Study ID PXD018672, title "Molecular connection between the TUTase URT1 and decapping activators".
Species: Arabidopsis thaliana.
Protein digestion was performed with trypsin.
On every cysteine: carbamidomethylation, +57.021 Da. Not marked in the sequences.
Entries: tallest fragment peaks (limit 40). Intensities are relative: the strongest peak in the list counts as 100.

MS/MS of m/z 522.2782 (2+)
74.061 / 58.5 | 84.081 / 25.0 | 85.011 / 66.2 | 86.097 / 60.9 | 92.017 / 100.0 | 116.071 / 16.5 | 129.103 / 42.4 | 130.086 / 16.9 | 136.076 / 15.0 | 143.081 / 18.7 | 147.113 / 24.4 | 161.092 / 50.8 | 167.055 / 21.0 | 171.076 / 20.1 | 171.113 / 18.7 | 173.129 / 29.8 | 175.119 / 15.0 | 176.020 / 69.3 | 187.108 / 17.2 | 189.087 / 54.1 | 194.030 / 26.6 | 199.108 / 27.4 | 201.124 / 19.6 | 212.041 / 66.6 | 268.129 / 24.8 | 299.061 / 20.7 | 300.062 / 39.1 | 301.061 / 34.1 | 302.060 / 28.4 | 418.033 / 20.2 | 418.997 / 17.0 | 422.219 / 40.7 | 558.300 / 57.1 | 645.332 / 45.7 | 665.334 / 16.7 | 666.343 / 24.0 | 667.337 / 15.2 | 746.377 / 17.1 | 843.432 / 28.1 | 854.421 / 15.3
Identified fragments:
* 175.119 = y1 +R
* 558.300 = y6
* 645.332 = y7 +S
* 746.377 = y8 +T
* 843.432 = y9 +P
* 422.219 = y9 2+
* 201.124 = b2 +LS
* 173.129 = a2
* 74.061 = Imm-T
* 86.097 = Imm-L/I
ID: LSPTSPSGAAR
Match confidence: 0.99
Modified residues: none
Formula: C43H74N14O16
Precursor mass error: +1.1 ppm
Explained intensity: 28%
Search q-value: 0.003
Measured neutral mass: 1042.542 Da
Order not shown by the fragments: L1-S2, P6-A10